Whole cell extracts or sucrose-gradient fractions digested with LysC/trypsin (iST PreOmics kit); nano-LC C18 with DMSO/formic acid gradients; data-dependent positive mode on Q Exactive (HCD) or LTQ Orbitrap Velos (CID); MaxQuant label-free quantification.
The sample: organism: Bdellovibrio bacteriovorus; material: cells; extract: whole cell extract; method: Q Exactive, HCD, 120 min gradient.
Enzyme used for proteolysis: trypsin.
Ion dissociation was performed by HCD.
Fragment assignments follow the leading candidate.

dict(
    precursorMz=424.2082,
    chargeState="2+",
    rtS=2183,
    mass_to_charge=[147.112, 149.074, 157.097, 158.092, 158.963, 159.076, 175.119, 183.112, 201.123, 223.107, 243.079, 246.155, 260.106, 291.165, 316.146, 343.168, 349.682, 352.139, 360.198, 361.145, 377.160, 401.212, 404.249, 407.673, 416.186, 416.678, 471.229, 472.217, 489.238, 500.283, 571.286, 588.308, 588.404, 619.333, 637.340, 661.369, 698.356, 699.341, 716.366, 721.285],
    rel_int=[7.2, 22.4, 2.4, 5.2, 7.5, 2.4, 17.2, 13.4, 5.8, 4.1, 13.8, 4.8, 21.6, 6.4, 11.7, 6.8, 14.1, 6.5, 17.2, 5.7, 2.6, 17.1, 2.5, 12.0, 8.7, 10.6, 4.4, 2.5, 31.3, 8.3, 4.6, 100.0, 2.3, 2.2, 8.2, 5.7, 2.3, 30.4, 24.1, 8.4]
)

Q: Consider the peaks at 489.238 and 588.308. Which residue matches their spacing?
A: Here the gap is 99.070, a match for valine (V) with its residue mass of 99.068.

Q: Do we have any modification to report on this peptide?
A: No, none.

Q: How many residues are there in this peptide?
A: It has 7 residues.

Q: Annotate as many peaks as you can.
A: 175.119 = y1; 246.155 = y2; 360.198 = y3; 489.238 = y4; 588.308 = y5; 716.366 = y6; 260.106 = b2; 158.092 = y1-NH3; 343.168 = y3-NH3; 471.229 = y4-H2O; 472.217 = y4-NH3; 571.286 = y5-NH3; 698.356 = y6-H2O; 699.341 = y6-NH3; 349.682 = y6-H2O^2; 243.079 = b2-NH3

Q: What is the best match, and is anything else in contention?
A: MQVENAR
P(correct): 99%

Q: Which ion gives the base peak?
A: Ion: y5. m/z: 588.308. Corresponds to the last 5 residues (VENAR), charge 1+.

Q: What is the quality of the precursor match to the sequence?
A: Calculated m/z: 424.2082; error: +0.1 ppm.